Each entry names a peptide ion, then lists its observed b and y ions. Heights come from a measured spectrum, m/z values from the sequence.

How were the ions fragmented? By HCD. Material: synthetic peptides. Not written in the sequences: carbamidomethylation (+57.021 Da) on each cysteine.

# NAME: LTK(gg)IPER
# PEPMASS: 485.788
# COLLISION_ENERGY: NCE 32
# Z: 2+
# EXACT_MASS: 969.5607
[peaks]
mz:401.214; abundance:100; annotation:y3
mz:756.436; abundance:59; annotation:y5
mz:514.298; abundance:56; annotation:y4
mz:857.484; abundance:35; annotation:y6
mz:429.246; abundance:27; annotation:y6^2
mz:457.277; abundance:22; annotation:b3
mz:175.119; abundance:16; annotation:y1
mz:378.722; abundance:12; annotation:y5^2
mz:215.139; abundance:10; annotation:b2
mz:570.361; abundance:5; annotation:b4

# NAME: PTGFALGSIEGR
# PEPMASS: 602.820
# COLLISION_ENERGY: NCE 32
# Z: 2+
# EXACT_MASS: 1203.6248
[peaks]
mz:618.321; abundance:100; annotation:y6
mz:1006.532; abundance:95; annotation:y10
mz:802.442; abundance:71; annotation:y8
mz:731.405; abundance:66; annotation:y7
mz:1107.579; abundance:57; annotation:y11
mz:199.108; abundance:36; annotation:b2
mz:256.129; abundance:25; annotation:b3
mz:232.140; abundance:21; annotation:y2
mz:403.198; abundance:20; annotation:b4
mz:474.235; abundance:20; annotation:b5
mz:949.510; abundance:19; annotation:y9
mz:561.299; abundance:12; annotation:y5
mz:587.319; abundance:8; annotation:b6
mz:175.119; abundance:6; annotation:y1
mz:361.183; abundance:5; annotation:y3

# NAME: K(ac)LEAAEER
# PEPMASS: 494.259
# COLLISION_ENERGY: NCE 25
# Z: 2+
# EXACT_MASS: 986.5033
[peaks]
mz:704.321; abundance:100; annotation:y6
mz:284.197; abundance:36; annotation:b2
mz:575.278; abundance:31; annotation:y5
mz:817.405; abundance:18; annotation:y7
mz:413.239; abundance:15; annotation:b3
mz:504.241; abundance:14; annotation:y4
mz:304.162; abundance:6; annotation:y2
mz:433.204; abundance:6; annotation:y3
mz:175.119; abundance:5; annotation:y1
mz:484.277; abundance:4; annotation:b4
mz:555.314; abundance:2; annotation:b5

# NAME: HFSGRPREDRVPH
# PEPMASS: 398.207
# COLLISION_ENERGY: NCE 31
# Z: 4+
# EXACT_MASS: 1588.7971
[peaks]
mz:484.920; abundance:100; annotation:y12^3
mz:156.077; abundance:17; annotation:y1
mz:435.897; abundance:14; annotation:y11^3
mz:361.509; abundance:13; annotation:b9^3
mz:312.167; abundance:10; annotation:y5^2
mz:253.130; abundance:9; annotation:y2
mz:285.135; abundance:9; annotation:b2
mz:413.543; abundance:9; annotation:b10^3
mz:478.916; abundance:8; annotation:b12^3
mz:503.265; abundance:6; annotation:y8^2
mz:293.148; abundance:5; annotation:b5^2
mz:508.299; abundance:5; annotation:y4
mz:254.653; abundance:4; annotation:y4^2
mz:484.246; abundance:4; annotation:b8^2
mz:541.760; abundance:3; annotation:b9^2
mz:280.153; abundance:2; annotation:b7^3
mz:352.198; abundance:2; annotation:y3
mz:623.326; abundance:2; annotation:y5
mz:323.167; abundance:1; annotation:b8^3
mz:406.887; abundance:1; annotation:y10^3
mz:419.725; abundance:1; annotation:b7^2
mz:653.342; abundance:1; annotation:y11^2

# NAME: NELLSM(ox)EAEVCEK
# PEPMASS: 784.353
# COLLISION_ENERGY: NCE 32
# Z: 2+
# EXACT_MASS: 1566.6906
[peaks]
mz:244.093; abundance:100; annotation:b2
mz:357.177; abundance:99; annotation:b3
mz:1098.444; abundance:66; annotation:y9
mz:436.186; abundance:44; annotation:y3
mz:1211.528; abundance:33; annotation:y10
mz:535.254; abundance:28; annotation:y4
mz:864.377; abundance:23; annotation:y7
mz:735.334; abundance:22; annotation:y6
mz:664.297; abundance:15; annotation:y5
mz:1011.412; abundance:15; annotation:y8
mz:1324.612; abundance:9; annotation:y11
mz:470.261; abundance:7; annotation:b4
mz:147.113; abundance:5; annotation:y1
mz:276.155; abundance:5; annotation:y2
mz:506.210; abundance:4; annotation:y8^2
mz:549.726; abundance:4; annotation:y9^2
mz:606.268; abundance:2; annotation:y10^2
mz:557.293; abundance:1; annotation:b5

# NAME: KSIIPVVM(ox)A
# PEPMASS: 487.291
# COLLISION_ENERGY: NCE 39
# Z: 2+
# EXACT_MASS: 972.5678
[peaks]
mz:237.090; abundance:100; annotation:y2
mz:638.424; abundance:92; annotation:b6
mz:442.302; abundance:72; annotation:b4
mz:737.492; abundance:43; annotation:b7
mz:336.159; abundance:27; annotation:y3
mz:329.218; abundance:23; annotation:b3
mz:539.355; abundance:22; annotation:b5
mz:532.280; abundance:17; annotation:y5
mz:270.181; abundance:14; annotation:b5^2
mz:216.134; abundance:10; annotation:b2